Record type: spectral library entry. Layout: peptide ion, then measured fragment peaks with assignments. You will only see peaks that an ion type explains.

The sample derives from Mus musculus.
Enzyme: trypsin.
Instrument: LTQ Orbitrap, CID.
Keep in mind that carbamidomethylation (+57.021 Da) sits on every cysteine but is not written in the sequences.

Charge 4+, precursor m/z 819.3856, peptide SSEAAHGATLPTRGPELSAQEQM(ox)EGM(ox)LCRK
555.251 [2.6] a6
565.236 [1.5] b6-H2O
583.246 [7.0] b6
592.764 [1.5] y9^2
640.268 [1.9] b7
640.322 [1.6] b13^2
711.305 [2.3] b8
743.609 [3.2] y27^4
743.860 [5.0] y27^4 13C
744.110 [5.0] y27^4 13C2
775.870 [3.1] y28^4
776.121 [5.2] y28^4 13C
776.371 [4.1] y28^4 13C2
781.880 [2.9] b16^2
784.035 [2.1] y20^3
803.388 [61.1] prec-CH4SO^4
803.637 [100.0] prec-CH4SO^4 13C
803.886 [90.3] prec-CH4SO^4 13C2
838.422 [1.9] b17^2
855.414 [2.9] y22^3
879.091 [3.1] y23^3
881.938 [1.6] b18^2
898.099 [21.9] y24^3
917.456 [2.1] b19^2
925.436 [2.0] b10
943.785 [18.7] y25^3
967.464 [6.8] y26^3
981.486 [2.9] b20^2
991.143 [3.1] y27^3
998.448 [1.7] y17^2
1034.156 [1.6] y28^3
1046.007 [3.8] b21^2
1110.037 [1.9] b22^2
Confidence: 0.99